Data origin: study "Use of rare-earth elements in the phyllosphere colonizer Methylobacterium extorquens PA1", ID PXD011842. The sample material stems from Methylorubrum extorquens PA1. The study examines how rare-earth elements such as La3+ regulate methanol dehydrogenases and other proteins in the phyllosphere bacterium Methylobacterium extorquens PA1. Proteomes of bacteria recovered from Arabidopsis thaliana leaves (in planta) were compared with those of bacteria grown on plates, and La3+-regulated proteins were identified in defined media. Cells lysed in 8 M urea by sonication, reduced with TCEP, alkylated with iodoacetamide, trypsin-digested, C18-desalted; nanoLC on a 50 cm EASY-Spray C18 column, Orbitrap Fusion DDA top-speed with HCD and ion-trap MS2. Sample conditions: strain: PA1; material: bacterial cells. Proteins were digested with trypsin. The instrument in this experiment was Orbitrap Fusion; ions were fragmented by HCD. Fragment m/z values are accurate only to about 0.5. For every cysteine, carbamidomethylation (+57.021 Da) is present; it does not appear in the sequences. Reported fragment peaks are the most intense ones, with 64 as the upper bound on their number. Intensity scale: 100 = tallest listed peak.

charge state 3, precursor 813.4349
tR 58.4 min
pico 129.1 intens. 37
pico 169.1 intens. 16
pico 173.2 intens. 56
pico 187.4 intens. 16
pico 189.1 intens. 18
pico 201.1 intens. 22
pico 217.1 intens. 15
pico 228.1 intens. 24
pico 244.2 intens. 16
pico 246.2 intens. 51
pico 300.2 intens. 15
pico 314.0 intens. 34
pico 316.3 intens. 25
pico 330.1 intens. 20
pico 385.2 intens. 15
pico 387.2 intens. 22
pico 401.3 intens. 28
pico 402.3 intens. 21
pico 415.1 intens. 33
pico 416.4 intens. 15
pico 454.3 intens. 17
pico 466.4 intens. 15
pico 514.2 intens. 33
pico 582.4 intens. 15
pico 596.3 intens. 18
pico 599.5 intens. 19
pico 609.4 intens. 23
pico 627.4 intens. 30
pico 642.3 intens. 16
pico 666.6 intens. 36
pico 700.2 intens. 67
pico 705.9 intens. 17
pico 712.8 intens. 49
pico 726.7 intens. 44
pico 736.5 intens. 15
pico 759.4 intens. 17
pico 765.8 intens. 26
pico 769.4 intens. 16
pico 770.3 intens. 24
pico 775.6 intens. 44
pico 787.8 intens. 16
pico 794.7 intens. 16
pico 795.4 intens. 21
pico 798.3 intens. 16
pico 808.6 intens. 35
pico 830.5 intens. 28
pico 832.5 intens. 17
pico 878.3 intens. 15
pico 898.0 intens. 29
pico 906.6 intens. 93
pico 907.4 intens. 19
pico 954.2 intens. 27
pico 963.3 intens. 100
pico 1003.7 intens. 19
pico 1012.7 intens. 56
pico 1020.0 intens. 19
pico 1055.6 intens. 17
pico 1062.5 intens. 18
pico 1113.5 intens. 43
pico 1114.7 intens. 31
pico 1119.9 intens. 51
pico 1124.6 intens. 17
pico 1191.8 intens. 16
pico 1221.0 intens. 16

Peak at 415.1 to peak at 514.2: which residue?
Taking the difference yields 99.1, in agreement with valine (V), residue mass 99.1.

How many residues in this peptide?
It has 23 residues.

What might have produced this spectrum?
TVDVVLGNLEDAVPADQKEAARK (confidence 0.99)

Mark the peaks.
963.3 → y18 2+
906.6 → y17 2+
700.2 → y13 2+
1012.7 → y19 2+
173.2 → a2
1119.9 → y21 2+
1113.5 → y10
129.1 → y1-H2O
415.1 → b4
514.2 → b5
627.4 → b6
830.5 → y7
316.3 → b3
609.4 → b6-H2O
387.2 → a4
201.1 → b2
1062.5 → y20 2+
798.3 → b8
642.3 → y12 2+ or y18 3+
878.3 → y16 2+

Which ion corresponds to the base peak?
The peak at m/z 963.3 is assigned to y18 2+, which represents the last 18 residues (LGNLEDAVPADQKEAARK), charge 2+.

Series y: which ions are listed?
y7, y10, y13, y16, y17, y18, y19, y20 and y21.